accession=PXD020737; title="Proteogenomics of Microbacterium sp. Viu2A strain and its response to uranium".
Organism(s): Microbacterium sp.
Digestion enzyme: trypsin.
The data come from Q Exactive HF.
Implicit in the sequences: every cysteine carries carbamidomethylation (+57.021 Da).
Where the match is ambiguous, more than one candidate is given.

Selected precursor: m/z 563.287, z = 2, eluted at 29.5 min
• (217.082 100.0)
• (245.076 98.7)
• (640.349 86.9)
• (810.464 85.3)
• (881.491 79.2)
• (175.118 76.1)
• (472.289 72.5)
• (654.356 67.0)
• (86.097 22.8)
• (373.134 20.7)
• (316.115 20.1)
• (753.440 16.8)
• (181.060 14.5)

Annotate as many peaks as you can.
ion	m/z
L/I immonium	86.097
y1	175.118
a2	217.082
b2	245.076
b3	316.115
b4	373.134
y5	640.349
y6	753.440
y7	810.464
y8	881.491

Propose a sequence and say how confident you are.
DEAGLSQHLR
Estimated confidence: 99%

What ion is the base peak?
The peak at m/z 217.082 is assigned to a2, which represents the first 2 residues (DE), charge 1+, minus CO.

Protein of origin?
Glyceraldehyde-3-phosphate dehydrogenase (NMQ05_12475, A0ACD4B3L6, Microbacterium maritypicum), residues 235 to 244; number of other genes with the same peptide: 2.

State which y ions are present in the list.
y1, y5, y6, y7 and y8.